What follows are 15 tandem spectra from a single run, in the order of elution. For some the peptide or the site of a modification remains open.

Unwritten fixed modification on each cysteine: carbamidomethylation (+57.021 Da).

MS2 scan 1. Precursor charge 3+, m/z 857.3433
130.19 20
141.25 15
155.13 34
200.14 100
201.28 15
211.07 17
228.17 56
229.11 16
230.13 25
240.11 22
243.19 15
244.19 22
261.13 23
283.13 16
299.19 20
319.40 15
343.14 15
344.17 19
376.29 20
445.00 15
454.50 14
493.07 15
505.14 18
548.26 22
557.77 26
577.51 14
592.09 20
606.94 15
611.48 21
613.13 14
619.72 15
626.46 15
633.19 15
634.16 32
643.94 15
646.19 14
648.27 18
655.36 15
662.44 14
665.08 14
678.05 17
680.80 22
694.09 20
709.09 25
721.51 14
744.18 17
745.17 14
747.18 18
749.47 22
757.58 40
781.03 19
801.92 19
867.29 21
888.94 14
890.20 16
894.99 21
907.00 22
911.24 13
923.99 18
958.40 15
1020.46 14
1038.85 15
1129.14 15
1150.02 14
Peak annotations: 261.13 -> y2, 376.29 -> y3, 505.14 -> y4, 634.16 -> y5, 228.17 -> b2, 299.19 -> b3, 709.09 -> b6, 911.24 -> b16++, 243.19 -> y2-H2O, 211.07 -> b2-NH3, 1020.46 -> b9-H2O, 200.14 -> a2
Peptide: NLAT(ph)QTQNSSKQDS(ph)SADEEDNK - 15% or NLATQT(ph)QNSSKQDS(ph)SADEEDNK - 10% or NLATQTQNSSKQDS(ph)S(ph)ADEEDNK - 10% or NLAT(ph)QTQNSSKQDSS(ph)ADEEDNK - 10%

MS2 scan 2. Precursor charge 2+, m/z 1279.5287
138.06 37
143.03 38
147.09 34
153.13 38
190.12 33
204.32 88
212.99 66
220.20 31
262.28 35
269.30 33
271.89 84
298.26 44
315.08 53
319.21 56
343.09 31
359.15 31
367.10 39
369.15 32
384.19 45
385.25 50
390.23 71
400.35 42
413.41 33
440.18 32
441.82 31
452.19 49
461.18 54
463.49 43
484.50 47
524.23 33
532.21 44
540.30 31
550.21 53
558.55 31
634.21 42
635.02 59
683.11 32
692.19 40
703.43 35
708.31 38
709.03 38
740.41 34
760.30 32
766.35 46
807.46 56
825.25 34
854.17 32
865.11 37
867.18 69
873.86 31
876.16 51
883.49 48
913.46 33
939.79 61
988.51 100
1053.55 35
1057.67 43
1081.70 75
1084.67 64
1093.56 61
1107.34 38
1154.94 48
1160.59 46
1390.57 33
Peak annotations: 147.09 -> y1, 262.28 -> y2, 319.21 -> y3, 390.23 -> y4, 461.18 -> y5, 532.21 -> y6, 760.30 -> y8, 988.51 -> y10, 1160.59 -> y12, 1390.57 -> y14, 143.03 -> b2, 343.09 -> b4, 400.35 -> b5, 740.41 -> b9-H3PO4
Peptide: AAEAGET(ph)GAATSATEGDNNNNAAAGDK - 55% or AAEAGETGAATS(ph)ATEGDNNNNAAAGDK - 25% or AAEAGETGAAT(ph)SATEGDNNNNAAAGDK - 15%

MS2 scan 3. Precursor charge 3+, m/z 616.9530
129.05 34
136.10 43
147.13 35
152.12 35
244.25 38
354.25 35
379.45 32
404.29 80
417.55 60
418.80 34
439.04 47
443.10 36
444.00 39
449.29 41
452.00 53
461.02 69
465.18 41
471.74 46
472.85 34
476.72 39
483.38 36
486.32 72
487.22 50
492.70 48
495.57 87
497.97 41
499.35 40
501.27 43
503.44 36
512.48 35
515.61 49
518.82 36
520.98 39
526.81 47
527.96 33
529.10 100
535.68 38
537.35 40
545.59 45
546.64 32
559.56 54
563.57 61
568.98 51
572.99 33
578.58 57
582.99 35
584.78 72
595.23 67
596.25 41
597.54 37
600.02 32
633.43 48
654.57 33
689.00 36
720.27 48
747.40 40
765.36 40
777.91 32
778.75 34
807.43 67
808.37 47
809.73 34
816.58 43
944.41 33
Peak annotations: 147.13 -> y1, 595.23 -> y4, 807.43 -> y6, 244.25 -> b2, 486.32 -> b4, 633.43 -> b5, 129.05 -> a1 or y1-H2O, 584.78 -> prec-H3PO4+++, 136.10 -> Y immonium
Peptide: RSLEFNS(ph)QPDYREK - 95%
Mods: phosphorylation on S7; Calculated monoisotopic mass: 1847.8203 Da; Precursor mass error: +9.1 ppm

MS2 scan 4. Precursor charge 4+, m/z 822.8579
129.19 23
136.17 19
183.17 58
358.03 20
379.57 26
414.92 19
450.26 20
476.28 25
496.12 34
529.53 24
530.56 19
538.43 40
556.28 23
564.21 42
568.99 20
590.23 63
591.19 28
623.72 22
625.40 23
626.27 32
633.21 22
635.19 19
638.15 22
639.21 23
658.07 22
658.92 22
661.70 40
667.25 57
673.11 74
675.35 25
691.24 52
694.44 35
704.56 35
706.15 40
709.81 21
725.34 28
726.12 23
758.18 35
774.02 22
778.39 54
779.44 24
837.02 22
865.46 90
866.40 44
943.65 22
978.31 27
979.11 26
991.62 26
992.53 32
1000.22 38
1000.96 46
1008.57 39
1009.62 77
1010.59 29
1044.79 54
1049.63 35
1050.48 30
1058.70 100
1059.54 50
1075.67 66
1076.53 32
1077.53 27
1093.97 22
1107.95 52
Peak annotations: 476.28 -> y4, 590.23 -> y6, 691.24 -> y7, 778.39 -> y8, 865.46 -> y9, 978.31 -> y10, 1075.67 -> y11, 556.28 -> b4, 758.18 -> b6, 379.57 -> b6++, 1008.57 -> b8, 709.81 -> b11++, 1000.96 -> b16++, 129.19 -> y1-H2O, 625.40 -> b5-H2O, 725.34 -> b12-H3PO4++, 1058.70 -> b18-H3PO4++ or y28+++, 136.17 -> Y immonium, 591.19 -> y6 iso1, 779.44 -> y8 iso1, 866.40 -> y9 iso1, 1076.53 -> y11 iso1
Peptide: DFRHSDSYS(ph)ENETNHTNVPISSTGGTNNK - 55% or DFRHSDS(ph)YSENETNHTNVPISSTGGTNNK - 30%

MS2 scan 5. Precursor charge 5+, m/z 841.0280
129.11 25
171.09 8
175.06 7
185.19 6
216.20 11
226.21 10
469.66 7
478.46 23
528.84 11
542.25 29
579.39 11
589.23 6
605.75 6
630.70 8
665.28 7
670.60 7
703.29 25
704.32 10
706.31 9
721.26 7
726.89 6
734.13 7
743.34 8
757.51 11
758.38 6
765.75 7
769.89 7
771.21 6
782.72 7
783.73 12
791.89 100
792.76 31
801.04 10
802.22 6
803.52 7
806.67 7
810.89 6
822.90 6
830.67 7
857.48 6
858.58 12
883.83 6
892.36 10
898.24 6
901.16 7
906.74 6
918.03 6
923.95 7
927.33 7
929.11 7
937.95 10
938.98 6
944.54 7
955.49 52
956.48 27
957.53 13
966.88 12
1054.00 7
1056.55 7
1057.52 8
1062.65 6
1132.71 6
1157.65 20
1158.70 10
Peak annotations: 175.06 -> y1, 542.25 -> y5, 757.51 -> y7, 858.58 -> y8, 955.49 -> y9, 478.46 -> y9++, 1056.55 -> y10, 528.84 -> y10++, 1157.65 -> y11, 579.39 -> y11++, 892.36 -> y17++, 966.88 -> y27+++, 216.20 -> b2, 783.73 -> b21+++, 758.38 -> y7 iso1, 956.48 -> y9 iso1, 1158.70 -> y11 iso1
Peptide: SKTS(ph)PIISTAHTPQQVAQS(ph)PKAPAQETVTTPTSKPAQAR - 25% or SKTS(ph)PIISTAHT(ph)PQQVAQSPKAPAQETVTTPTSKPAQAR - 10% or SKTSPIISTAHT(ph)PQQVAQS(ph)PKAPAQETVTTPTSKPAQAR - 5% or SKT(ph)S(ph)PIISTAHTPQQVAQSPKAPAQETVTTPTSKPAQAR - 5%

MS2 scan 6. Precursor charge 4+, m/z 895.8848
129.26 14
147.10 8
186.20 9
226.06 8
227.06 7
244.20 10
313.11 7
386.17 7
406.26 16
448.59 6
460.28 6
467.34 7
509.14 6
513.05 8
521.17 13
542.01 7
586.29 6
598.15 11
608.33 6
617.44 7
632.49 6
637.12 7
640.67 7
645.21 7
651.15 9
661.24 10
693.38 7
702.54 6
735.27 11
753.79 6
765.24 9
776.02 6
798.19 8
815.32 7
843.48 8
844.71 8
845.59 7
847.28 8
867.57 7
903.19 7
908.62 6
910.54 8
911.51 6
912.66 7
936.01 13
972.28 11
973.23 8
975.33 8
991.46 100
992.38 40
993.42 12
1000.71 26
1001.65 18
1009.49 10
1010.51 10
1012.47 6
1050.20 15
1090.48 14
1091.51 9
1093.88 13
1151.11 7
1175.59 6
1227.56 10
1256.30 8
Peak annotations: 147.10 -> y1, 406.26 -> y4, 521.17 -> y5, 765.24 -> y7, 991.46 -> y9, 1090.48 -> y10, 1227.56 -> y11, 735.27 -> y13++, 843.48 -> y15++, 1000.71 -> y18++, 1050.20 -> y19++, 1093.88 -> y20++, 1256.30 -> y24++, 661.24 -> b7, 244.20 -> y2-H2O, 972.28 -> y17++ or b10-H3PO4, 992.38 -> y9 iso1, 1091.51 -> y10 iso1
Peptide: GSSDSNIKNS(ph)PGGNSVGQESELEHVPEEDDSGDK - 90%
Mods: phosphorylation on S10; Calculated monoisotopic mass: 3579.4758 Da; Precursor mass error: +9.6 ppm

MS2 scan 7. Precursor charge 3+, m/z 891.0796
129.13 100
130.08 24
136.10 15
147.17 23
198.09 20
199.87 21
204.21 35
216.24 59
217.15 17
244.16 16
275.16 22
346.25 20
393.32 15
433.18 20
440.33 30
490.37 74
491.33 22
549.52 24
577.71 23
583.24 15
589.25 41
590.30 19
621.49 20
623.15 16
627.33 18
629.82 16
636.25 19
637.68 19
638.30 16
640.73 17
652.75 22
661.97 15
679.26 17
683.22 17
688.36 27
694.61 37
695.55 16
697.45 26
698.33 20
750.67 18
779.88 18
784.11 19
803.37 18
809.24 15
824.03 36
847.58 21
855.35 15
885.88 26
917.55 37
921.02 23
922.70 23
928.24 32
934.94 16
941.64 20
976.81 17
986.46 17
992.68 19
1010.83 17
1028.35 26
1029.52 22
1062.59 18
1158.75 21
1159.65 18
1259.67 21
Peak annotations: 147.17 -> y1, 204.21 -> y2, 275.16 -> y3, 346.25 -> y4, 433.18 -> y5, 490.37 -> y6, 589.25 -> y7, 688.36 -> y8, 803.37 -> y9, 917.55 -> y10, 1158.75 -> y12, 216.24 -> b2, 934.94 -> b16++, 992.68 -> b17++, 129.13 -> y1-H2O, 491.33 -> y6 iso1, 590.30 -> y7 iso1, 1159.65 -> y12 iso1
Peptide: SKSNANAS(ph)WKDDELQNDVVGSAAGK - 45% or SKS(ph)NANASWKDDELQNDVVGSAAGK - 45% or S(ph)KSNANASWKDDELQNDVVGSAAGK - 5%

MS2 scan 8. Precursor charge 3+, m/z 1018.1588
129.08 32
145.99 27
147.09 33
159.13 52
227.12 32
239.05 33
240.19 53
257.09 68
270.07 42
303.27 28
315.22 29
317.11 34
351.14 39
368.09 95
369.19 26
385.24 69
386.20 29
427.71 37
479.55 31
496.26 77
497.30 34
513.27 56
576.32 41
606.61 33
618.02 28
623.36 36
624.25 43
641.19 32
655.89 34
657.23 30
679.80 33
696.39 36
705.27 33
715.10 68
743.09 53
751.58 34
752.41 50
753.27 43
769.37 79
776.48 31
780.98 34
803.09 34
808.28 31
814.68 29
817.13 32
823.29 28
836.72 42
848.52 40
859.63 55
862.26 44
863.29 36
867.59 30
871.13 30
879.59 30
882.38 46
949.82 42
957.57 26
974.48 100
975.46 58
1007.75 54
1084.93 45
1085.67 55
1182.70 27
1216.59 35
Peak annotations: 147.09 -> y1, 576.32 -> y5, 705.27 -> y6, 776.48 -> y7, 974.48 -> y9, 1216.59 -> y11, 257.09 -> b2, 385.24 -> b3, 513.27 -> b4, 957.57 -> y9-NH3, 769.37 -> b6 or b12++, 159.13 -> W immonium, 975.46 -> y9 iso1
Peptide: QQQQQQQQQQQQWINQPTAENSDLK - 90%
Mods: none; Calculated monoisotopic mass: 3051.4395 Da; Precursor mass error: +4.9 ppm

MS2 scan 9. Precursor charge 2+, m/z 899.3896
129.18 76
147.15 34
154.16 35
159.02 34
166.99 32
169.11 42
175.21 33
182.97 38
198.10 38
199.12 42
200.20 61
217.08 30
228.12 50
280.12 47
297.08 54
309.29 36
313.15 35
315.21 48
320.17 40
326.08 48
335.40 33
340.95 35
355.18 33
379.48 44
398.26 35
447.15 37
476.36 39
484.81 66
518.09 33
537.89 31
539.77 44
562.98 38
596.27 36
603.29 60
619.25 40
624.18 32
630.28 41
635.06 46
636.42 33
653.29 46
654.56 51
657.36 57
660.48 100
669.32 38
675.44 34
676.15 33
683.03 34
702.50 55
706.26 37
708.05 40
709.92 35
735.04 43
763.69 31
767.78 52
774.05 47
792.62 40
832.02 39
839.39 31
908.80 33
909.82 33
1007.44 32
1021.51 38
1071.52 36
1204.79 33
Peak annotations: 147.15 -> y1, 335.40 -> y3, 660.48 -> y6, 228.12 -> b2, 315.21 -> b3, 129.18 -> y1-H2O, 398.26 -> b4-H3PO4, 653.29 -> b6-NH3, 200.20 -> a2
Peptide: NIST(ph)SSVTTS(ph)PVESTK - 20% or NIS(ph)TSSVTTS(ph)PVESTK - 15% or NISTSS(ph)VTTS(ph)PVESTK - 10% or NISTS(ph)SVTTS(ph)PVESTK - 5%

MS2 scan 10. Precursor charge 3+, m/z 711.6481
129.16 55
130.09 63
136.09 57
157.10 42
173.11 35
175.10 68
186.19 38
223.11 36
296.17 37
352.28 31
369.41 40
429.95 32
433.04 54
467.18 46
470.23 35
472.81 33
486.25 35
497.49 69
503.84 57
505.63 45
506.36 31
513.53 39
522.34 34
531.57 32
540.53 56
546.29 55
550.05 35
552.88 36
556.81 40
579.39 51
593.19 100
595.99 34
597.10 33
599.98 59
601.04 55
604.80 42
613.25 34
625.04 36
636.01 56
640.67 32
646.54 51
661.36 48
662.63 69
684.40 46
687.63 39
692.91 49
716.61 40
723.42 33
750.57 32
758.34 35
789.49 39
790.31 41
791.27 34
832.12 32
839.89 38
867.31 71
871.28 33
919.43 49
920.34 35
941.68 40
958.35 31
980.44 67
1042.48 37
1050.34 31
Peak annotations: 175.10 -> y1, 546.29 -> y4, 661.36 -> y5, 790.31 -> y6, 919.43 -> y7, 157.10 -> y1-H2O, 920.34 -> y7 iso1
Peptide: IQNEDQDEELEEDLEER - 90%
Mods: none; Calculated monoisotopic mass: 2131.9029 Da; Precursor mass error: +9.2 ppm

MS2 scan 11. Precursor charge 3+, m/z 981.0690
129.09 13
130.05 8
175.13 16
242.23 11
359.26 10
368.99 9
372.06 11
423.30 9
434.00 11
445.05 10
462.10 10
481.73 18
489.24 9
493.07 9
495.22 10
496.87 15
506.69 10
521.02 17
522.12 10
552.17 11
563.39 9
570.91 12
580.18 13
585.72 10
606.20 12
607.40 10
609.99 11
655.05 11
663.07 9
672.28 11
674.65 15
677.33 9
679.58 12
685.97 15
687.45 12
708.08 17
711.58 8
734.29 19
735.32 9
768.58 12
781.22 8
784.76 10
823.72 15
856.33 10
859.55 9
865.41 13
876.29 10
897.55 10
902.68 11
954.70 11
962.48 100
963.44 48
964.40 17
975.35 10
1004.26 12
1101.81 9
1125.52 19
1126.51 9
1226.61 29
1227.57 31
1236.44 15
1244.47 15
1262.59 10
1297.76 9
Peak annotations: 175.13 -> y1, 359.26 -> y3, 606.20 -> y5, 734.29 -> y6, 865.41 -> y7, 962.48 -> y8, 481.73 -> y8++, 1125.52 -> y9, 563.39 -> y9++, 1226.61 -> y10, 975.35 -> b8, 1262.59 -> b11, 580.18 -> b5-H2O, 1244.47 -> b11-H2O, 735.32 -> y6 iso1, 963.44 -> y8 iso1, 1126.51 -> y9 iso1
Peptide: SDEEHTFETADAGS(ph)SATYPMQCSALR - 30% or S(ph)DEEHTFETADAGSSATYPMQCSALR - 25% or SDEEHTFETADAGSS(ph)ATYPMQCSALR - 25% or SDEEHTFET(ph)ADAGSSATYPMQCSALR - 10%

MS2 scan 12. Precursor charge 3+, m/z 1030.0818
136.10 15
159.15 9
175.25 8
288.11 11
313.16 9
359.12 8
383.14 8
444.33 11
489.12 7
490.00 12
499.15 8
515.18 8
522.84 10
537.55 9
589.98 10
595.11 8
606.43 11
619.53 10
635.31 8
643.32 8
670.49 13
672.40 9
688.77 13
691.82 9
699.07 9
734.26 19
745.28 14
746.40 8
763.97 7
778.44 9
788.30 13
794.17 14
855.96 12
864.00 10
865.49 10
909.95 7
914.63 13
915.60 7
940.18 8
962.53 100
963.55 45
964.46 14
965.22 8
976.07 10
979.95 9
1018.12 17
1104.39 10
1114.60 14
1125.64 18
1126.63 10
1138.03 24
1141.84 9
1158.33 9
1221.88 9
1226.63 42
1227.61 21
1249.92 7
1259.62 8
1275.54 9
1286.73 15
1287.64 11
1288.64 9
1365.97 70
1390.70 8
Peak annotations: 175.25 -> y1, 288.11 -> y2, 359.12 -> y3, 606.43 -> y5, 734.26 -> y6, 865.49 -> y7, 962.53 -> y8, 1125.64 -> y9, 1226.63 -> y10, 537.55 -> b8++, 745.28 -> b12++, 1365.97 -> b24++, 1104.39 -> b9-H3PO4, 136.10 -> Y immonium, 963.55 -> y8 iso1, 1126.63 -> y9 iso1, 1227.61 -> y10 iso1
Peptide: M(ox)S(ph)DEEHTFETADAGSSATYPMQCSALR - 60% or M(ox)SDEEHT(ph)FETADAGSSATYPMQCSALR - 20% or M(ox)SDEEHTFET(ph)ADAGSSATYPMQCSALR - 5% or M(ox)SDEEHTFETADAGS(ph)SATYPMQCSALR - 5%

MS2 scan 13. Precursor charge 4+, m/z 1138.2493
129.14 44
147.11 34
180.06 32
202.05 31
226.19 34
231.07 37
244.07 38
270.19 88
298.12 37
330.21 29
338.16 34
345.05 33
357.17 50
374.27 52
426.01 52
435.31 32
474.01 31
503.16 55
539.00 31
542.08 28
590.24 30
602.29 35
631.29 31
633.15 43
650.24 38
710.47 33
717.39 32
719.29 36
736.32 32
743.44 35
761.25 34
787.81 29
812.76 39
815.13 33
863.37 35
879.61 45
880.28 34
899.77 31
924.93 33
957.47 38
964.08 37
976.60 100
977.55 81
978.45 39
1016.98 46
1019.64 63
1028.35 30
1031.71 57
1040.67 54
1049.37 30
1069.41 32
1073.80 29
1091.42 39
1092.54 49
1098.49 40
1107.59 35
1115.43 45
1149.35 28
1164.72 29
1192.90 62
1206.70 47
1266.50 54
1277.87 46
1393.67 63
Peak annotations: 374.27 -> y3, 503.16 -> y4, 650.24 -> y5, 879.61 -> y7, 976.60 -> y8, 1091.42 -> y9, 1206.70 -> y10, 1277.87 -> y11, 435.31 -> b4, 129.14 -> y1-H2O, 1073.80 -> y9-H2O, 147.11 -> y1 or a2
Peptide: SSIM(ox)TSNDDFKPTYEDEES(ph)RSLSSQNIDADDPTQFENLK - 15% or SSIM(ox)TSNDDFKPTYEDEESRS(ph)LSSQNIDADDPTQFENLK - 10% or SSIM(ox)TSNDDFKPTYEDEESRSLS(ph)SQNIDADDPTQFENLK - 10% or SSIM(ox)TS(ph)NDDFKPTYEDEESRSLSSQNIDADDPTQFENLK - 10%

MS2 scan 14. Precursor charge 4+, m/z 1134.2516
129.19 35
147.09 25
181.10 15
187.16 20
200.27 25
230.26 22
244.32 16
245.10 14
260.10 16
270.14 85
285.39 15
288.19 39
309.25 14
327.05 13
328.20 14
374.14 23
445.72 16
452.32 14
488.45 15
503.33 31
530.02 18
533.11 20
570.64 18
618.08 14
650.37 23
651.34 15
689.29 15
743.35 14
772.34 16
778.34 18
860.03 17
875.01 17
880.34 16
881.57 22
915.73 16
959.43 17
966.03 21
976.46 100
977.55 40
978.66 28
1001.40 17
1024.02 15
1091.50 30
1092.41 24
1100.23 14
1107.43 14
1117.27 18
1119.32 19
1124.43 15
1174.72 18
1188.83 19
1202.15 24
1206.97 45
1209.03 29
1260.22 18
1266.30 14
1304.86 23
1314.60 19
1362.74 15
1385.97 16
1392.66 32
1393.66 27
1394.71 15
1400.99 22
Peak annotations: 147.09 -> y1, 374.14 -> y3, 503.33 -> y4, 650.37 -> y5, 778.34 -> y6, 976.46 -> y8, 1091.50 -> y9, 1392.66 -> y12, 1001.40 -> y17++, 288.19 -> b3, 129.19 -> y1-H2O, 270.14 -> b3-H2O, 260.10 -> y2 or a3, 977.55 -> y8 iso1, 1092.41 -> y9 iso1, 1393.66 -> y12 iso1
Peptide: SSIMTSNDDFKPTYEDEESRSLSS(ph)QNIDADDPTQFENLK - 20% or SSIMTSNDDFKPTYEDEESRSLS(ph)SQNIDADDPTQFENLK - 20% or SSIMTS(ph)NDDFKPTYEDEESRSLSSQNIDADDPTQFENLK - 15% or SSIMTSNDDFKPTYEDEESRS(ph)LSSQNIDADDPTQFENLK - 10%

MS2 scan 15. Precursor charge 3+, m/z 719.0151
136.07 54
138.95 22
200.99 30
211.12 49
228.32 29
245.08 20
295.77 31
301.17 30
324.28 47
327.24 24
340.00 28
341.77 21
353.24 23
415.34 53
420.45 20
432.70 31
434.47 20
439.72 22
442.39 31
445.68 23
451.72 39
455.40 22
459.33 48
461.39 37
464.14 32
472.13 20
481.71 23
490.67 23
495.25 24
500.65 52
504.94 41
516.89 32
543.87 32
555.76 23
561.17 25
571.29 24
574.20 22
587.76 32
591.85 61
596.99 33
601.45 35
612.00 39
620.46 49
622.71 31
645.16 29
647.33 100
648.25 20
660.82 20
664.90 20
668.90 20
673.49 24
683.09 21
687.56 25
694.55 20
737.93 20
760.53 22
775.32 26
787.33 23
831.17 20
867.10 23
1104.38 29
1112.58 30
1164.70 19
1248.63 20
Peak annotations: nothing assigned
Peptide: none found

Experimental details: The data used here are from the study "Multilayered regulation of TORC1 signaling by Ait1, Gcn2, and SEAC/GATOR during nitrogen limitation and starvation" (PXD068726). Species: Saccharomyces cerevisiae. The enzyme used for digestion was trypsin. Mass spectrometer used: Orbitrap Fusion Lumos. MS2 resolution: low (0.5 m/z tolerance).